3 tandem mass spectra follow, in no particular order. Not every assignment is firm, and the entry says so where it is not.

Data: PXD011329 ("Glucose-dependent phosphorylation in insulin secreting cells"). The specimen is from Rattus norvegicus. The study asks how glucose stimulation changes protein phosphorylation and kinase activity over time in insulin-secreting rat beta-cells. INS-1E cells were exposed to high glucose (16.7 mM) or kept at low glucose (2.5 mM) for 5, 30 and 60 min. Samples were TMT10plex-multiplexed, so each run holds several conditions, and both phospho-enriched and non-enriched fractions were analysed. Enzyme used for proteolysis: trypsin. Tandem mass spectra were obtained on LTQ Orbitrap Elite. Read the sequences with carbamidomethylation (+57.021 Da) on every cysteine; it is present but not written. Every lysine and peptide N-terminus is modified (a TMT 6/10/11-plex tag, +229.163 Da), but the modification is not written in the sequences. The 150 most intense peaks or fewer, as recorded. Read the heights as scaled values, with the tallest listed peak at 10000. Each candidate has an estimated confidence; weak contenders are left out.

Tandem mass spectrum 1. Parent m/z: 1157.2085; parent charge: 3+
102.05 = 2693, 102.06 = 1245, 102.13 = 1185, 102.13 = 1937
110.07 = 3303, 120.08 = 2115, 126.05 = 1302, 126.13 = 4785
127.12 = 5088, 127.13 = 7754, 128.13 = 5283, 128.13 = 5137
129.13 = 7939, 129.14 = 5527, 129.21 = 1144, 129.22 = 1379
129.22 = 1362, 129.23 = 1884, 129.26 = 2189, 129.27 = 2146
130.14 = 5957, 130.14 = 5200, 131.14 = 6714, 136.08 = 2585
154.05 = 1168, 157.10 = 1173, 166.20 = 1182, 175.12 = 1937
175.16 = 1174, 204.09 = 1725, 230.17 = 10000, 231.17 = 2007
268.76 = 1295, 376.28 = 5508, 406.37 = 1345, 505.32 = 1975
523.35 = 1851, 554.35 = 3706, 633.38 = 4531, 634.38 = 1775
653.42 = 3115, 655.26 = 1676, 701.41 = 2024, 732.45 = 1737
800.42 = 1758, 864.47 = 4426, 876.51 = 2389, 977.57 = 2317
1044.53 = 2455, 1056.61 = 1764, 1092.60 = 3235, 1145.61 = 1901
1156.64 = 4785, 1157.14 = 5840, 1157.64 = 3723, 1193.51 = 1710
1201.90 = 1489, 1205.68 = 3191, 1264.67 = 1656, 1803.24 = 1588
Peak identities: 376.28 = y1 +K; 505.32 = y2 +E; 633.38 = y3 +Q; 732.45 = y4 +V; 701.41 = b4; 864.47 = b5 +Y; 977.57 = b6 +I; 1092.60 = b7 +D; 1205.68 = b8 +L; 554.35 = b3-18; 102.05 = Imm-E; 136.08 = Imm-Y; 230.17 = cleaved tag; 126.13 = reporter ion; 127.12 = reporter ion; 127.13 = reporter ion; 128.13 = reporter ion; 128.13 = reporter ion; 129.13 = reporter ion; 129.14 = reporter ion; 130.14 = reporter ion; 130.14 = reporter ion; 131.14 = reporter ion; 231.17 = cleaved tag M+1; 634.38 = y3 M+1
Best hit: TIQEYIDLSSDSEDVS[Phospho]PNCSSTVQEK [long shot]; else TIQEYIDLSSDSEDVSPNCS[Phospho]STVQEK [long shot]; else TIQEYIDLSSDSEDVSPNCSS[Phospho]TVQEK [long shot]; else TIQEYIDLSS[Phospho]DSEDVSPNCSSTVQEK [long shot]

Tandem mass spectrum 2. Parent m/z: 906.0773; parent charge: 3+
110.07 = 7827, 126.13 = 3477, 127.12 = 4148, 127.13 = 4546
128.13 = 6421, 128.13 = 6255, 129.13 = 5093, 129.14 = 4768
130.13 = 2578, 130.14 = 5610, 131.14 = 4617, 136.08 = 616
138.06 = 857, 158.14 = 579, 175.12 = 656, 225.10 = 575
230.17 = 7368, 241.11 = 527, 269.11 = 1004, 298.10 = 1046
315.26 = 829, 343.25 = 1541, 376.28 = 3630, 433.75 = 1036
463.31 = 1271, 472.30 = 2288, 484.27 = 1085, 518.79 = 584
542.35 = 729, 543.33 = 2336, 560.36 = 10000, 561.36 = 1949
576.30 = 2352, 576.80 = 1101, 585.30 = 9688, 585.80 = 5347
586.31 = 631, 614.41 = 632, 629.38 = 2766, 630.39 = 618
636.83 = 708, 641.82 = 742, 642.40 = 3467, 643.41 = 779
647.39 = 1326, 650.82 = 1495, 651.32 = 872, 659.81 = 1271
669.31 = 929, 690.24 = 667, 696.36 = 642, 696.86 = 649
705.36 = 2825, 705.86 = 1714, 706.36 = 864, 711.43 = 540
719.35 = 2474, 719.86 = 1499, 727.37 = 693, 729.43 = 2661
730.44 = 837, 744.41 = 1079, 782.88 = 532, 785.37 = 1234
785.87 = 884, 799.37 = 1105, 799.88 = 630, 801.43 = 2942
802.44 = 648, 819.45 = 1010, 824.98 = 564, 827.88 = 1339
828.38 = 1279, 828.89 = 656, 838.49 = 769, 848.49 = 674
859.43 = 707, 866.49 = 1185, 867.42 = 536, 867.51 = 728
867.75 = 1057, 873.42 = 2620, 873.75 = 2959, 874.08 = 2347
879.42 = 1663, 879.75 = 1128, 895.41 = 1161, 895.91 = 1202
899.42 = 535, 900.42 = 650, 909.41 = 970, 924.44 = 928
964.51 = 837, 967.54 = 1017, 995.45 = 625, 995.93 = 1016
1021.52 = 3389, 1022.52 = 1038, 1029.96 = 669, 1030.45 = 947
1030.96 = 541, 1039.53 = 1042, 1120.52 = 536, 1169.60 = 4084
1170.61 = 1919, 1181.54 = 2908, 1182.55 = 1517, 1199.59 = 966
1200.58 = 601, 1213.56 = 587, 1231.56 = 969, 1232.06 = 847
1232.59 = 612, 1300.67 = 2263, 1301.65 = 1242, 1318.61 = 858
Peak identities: 376.28 = y1 +K; 463.31 = y2 +S; 560.36 = y3 +P; 343.25 = b1 +L; 472.30 = b2 +E; 543.33 = b3 +A; 642.40 = b4 +V; 729.43 = b5 +S; 866.49 = b6 +H; 433.75 = b6^2; 967.54 = b7 +T; 484.27 = b7^2; 1169.60 = b9 +SD; 585.30 = b9^2; 650.82 = b10^2 +M; 719.35 = b11^2 +H; 799.37 = b12^2 +C; 827.88 = b13^2 +G; 909.41 = b14^2 +Y; 542.35 = y3-18; 629.38 = y4-98; 744.41 = y5-98; 801.43 = y6-98; 1021.52 = y8-98; 1181.54 = y9-98; 1318.61 = y10-98; 659.81 = y10-98^2; 711.43 = b5-18; 518.79 = b8-18^2; 576.30 = b9-18^2; 641.82 = b10-18^2; 315.26 = a1; 614.41 = a4; 838.49 = a6; 873.42 = precursor-98^3; 225.10 = SH internal; 241.11 = MH-28 internal; 269.11 = MH internal; 298.10 = HC internal; 110.07 = Imm-H; 136.08 = Imm-Y; 230.17 = cleaved tag; 126.13 = reporter ion; 127.12 = reporter ion; 127.13 = reporter ion; 128.13 = reporter ion; 128.13 = reporter ion; 129.13 = reporter ion; 129.14 = reporter ion; 130.13 = reporter ion; 130.14 = reporter ion; 131.14 = reporter ion; 561.36 = y3 M+1; 576.80 = b9-18^2 M+1; 585.80 = b9^2 M+1; 586.31 = b9^2 M+2; 630.39 = y4-98 M+1; 643.41 = b4 M+1; 651.32 = b10^2 M+1; 719.86 = b11^2 M+1; 730.44 = b5 M+1; 828.38 = b13^2 M+1; 873.75 = precursor-98^3 M+1; 874.08 = precursor-98^3 M+2; 1022.52 = y8-98 M+1; 1170.61 = b9 M+1; 1182.55 = y9-98 M+1
Best hit: LEAVSHTSDMHCGYGDS[Phospho]PSK [near certain]
Calculated monoisotopic mass: 2715.2076 Da; Precursor error: +0.9 ppm; Explained intensity: 79%; Bond coverage: 16 of 19

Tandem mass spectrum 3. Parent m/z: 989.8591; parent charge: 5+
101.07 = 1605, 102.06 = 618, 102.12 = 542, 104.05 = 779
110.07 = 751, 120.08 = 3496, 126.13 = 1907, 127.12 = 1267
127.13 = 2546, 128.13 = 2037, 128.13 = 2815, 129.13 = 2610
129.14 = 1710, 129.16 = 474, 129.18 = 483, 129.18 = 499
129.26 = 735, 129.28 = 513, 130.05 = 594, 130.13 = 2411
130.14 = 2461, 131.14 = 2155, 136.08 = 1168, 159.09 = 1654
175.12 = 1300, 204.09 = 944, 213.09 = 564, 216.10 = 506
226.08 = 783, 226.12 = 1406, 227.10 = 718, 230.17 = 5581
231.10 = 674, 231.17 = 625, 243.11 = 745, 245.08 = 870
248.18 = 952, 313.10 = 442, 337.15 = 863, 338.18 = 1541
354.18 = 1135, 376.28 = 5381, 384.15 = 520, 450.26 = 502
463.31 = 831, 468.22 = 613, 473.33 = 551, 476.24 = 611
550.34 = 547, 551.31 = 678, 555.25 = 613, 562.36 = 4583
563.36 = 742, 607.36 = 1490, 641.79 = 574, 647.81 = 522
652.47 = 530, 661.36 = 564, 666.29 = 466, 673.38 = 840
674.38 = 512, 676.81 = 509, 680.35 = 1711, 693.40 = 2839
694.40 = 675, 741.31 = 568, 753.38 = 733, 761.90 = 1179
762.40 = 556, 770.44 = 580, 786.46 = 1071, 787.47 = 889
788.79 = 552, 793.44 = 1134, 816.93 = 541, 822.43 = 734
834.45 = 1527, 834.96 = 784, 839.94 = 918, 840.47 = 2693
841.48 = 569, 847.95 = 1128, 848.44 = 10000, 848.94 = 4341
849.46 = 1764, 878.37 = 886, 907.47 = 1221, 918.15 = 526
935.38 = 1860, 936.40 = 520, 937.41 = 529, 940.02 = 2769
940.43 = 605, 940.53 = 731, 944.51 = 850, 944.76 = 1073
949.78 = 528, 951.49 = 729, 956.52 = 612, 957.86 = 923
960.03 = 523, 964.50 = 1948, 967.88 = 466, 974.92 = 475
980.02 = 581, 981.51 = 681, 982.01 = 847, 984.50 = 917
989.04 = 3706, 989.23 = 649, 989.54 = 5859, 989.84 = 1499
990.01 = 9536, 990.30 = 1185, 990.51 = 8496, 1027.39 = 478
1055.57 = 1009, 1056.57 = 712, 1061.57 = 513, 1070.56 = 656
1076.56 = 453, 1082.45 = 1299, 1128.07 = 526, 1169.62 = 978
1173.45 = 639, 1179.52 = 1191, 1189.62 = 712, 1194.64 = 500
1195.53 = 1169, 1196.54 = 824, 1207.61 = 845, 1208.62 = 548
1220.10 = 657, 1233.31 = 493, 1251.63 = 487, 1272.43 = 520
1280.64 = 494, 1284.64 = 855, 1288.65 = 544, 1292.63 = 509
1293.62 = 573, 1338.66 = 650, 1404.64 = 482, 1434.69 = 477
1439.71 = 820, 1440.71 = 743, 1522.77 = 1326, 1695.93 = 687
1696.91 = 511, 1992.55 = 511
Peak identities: 376.28 = y1 +K; 562.36 = y2 +W; 693.40 = y3 +M; 840.47 = y4 +F; 1055.57 = y6 +SQ; 1169.62 = y7 +N; 1522.77 = y10 +PQQ; 761.90 = y10^2; 450.26 = b2 +YG; 551.31 = b3 +T; 680.35 = b4 +E; 793.44 = b5 +L; 907.47 = b6 +N; 1207.61 = b9 +QGD; 848.44 = b11^2 +MK; 951.49 = y5-17; 1280.64 = y8-17; 753.38 = y10-17^2; 816.93 = y11-18^2; 981.51 = y14-18^2; 839.94 = b11-17^2; 980.02 = b14-98^2; 1220.10 = b18-98^2; 1434.69 = b22-98^2; 213.09 = TE-18 internal; 216.10 = SQ internal; 226.12 = QP internal; 231.10 = TE internal; 243.11 = NQ internal; 245.08 = DE internal; 354.18 = QPQ internal; 468.22 = PQQN internal; 555.25 = PQQNS internal; 661.36 = GDMK internal; 101.07 = Imm-Q; 102.06 = Imm-E; 104.05 = Imm-M; 120.08 = Imm-F; 136.08 = Imm-Y; 159.09 = Imm-W; 230.17 = cleaved tag; 126.13 = reporter ion; 127.12 = reporter ion; 127.13 = reporter ion; 128.13 = reporter ion; 128.13 = reporter ion; 129.13 = reporter ion; 129.14 = reporter ion; 130.13 = reporter ion; 130.14 = reporter ion; 131.14 = reporter ion; 231.17 = cleaved tag M+1; 563.36 = y2 M+1; 694.40 = y3 M+1; 762.40 = y10^2 M+1; 848.94 = b11^2 M+1; 982.01 = y14-18^2 M+1; 1056.57 = y6 M+1; 1208.62 = b9 M+1
Best hit: YGTELNQGDMKPPS[Phospho]YDSDEGNETEVQPQQNSQFMWK [long shot]; else YGTELNQGDMKPPSYDS[Phospho]DEGNETEVQPQQNSQFMWK [long shot]; else YGTELNQGDMKPPSYDSDEGNET[Phospho]EVQPQQNSQFMWK [long shot]; else YGTELNQGDMKPPSY[Phospho]DSDEGNETEVQPQQNSQFMWK [long shot]